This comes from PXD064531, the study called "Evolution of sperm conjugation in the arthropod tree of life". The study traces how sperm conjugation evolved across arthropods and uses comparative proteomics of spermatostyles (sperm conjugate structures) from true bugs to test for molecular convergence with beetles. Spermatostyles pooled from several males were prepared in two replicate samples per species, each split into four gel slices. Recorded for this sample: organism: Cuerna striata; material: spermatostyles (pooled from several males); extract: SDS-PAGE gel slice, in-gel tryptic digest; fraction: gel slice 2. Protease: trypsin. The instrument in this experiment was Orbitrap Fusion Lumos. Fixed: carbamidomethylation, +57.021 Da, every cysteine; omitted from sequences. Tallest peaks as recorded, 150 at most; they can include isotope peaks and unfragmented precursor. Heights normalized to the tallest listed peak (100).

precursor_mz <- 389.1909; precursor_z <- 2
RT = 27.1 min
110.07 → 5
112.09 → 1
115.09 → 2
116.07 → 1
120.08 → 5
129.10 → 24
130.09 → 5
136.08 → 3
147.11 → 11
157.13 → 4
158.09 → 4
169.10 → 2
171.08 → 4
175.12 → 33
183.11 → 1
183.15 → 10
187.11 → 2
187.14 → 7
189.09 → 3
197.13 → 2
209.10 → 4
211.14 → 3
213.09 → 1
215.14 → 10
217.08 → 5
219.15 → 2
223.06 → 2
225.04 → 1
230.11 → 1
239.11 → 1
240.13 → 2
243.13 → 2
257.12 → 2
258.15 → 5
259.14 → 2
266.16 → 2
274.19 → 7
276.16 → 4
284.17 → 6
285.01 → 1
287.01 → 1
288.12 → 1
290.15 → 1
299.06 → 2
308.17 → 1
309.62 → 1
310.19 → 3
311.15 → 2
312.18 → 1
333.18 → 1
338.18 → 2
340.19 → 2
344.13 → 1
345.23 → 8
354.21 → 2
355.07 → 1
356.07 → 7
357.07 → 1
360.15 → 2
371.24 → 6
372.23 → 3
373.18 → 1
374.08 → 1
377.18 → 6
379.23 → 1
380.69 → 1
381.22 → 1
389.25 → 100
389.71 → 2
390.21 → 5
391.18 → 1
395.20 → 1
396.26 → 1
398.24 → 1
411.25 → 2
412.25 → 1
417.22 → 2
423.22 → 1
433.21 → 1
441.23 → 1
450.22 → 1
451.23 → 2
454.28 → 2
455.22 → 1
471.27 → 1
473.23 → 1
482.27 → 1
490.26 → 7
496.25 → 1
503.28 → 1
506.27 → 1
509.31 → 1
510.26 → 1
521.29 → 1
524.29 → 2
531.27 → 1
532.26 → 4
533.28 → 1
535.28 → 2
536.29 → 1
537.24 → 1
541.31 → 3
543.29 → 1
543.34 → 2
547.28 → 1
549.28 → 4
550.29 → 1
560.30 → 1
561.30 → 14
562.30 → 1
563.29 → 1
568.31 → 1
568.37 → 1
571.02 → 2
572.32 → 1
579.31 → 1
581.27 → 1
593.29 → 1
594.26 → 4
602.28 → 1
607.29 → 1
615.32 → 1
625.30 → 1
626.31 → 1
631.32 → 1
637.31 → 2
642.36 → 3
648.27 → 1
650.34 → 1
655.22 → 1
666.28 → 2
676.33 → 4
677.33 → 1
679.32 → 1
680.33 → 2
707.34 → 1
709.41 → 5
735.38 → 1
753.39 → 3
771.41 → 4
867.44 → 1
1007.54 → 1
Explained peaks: y1 175.12, y2 290.15, y3 377.18, y4 490.26, y5 561.30, y6 676.33, b2 217.08, b3 288.12, y1-NH3 158.09, y3-NH3 360.15, y4-NH3 473.23, y5-H2O 543.29, a2 189.09, R-NH3 immonium 112.09, y5 isotope 562.30, y6 isotope 677.33
Suggested sequence: TDAISDR, 0.95
Formula: C30H52N10O14
Mass error: +1.0 ppm
Share of listed intensity explained: 18%
Observed mass: 776.367 Da
Order not fixed by the main ion series: none